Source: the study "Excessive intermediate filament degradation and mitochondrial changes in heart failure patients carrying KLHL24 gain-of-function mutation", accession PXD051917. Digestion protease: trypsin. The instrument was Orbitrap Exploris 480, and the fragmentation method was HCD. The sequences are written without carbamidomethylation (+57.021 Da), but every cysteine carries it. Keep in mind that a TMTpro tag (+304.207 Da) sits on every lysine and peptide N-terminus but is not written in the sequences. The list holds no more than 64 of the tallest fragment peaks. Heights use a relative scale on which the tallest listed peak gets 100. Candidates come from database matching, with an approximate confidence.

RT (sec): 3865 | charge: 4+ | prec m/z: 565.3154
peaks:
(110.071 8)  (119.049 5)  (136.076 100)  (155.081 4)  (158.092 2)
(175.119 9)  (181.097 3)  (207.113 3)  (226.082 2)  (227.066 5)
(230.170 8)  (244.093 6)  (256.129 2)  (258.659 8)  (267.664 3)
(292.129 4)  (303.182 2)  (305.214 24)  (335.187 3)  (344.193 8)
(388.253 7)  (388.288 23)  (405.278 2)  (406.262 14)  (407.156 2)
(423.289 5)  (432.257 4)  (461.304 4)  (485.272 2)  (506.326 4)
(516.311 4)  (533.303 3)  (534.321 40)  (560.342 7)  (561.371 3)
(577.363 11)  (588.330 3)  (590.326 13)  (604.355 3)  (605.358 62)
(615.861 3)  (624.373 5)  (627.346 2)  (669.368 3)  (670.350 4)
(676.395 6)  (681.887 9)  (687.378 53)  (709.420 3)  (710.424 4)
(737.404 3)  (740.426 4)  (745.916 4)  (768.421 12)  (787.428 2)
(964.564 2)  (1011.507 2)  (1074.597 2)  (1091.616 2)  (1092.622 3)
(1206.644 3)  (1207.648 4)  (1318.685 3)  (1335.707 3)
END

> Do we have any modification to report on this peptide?
None.

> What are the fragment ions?
y1 +R (175.119), y4 +SGL (432.257), y5 +T (533.303), y6 +G (590.326), y7 +P (687.378), y7(2+) (344.193), y8(2+) +K (560.342), y9(2+) +Q (624.373), y10(2+) +D (681.887), y11(2+) +Q (745.916), b1 +T (406.262), b2 +Q (534.321), b3 +A (605.358), b4 +Y (768.421), b6 +QD (1011.507), y1-NH3 (158.092), y7-H2O (669.368), y7-NH3 (670.350), y7-H2O(2+) (335.187), y9-NH3(2+) (615.861), y11-NH3(2+) (737.404), b2-H2O (516.311), b3-NH3 (588.330), a2 (506.326), a3 (577.363), a4 (740.426), internal PG (155.081), internal QD (244.093), internal PGT (256.129), internal YQ (292.129), internal YQD (407.156), internal QK (561.371), internal DQK (676.395), Y immonium (136.076), intact tag (305.214)

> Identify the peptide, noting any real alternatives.
TQAYQDQKPGTSGLR 99%

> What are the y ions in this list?
y1, y4, y5, y6, y7, y8, y9, y10 and y11.

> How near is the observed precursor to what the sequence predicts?
The calculated m/z comes out at 565.3151, for an error of +0.6 ppm.

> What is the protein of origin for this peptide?
Phosphoglucomutase-1 (PGM1, P36871), residues 9 to 23.

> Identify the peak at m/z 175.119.
m/z: 175.119 | Ion: y1 | Description: the last residue (R), charge 1+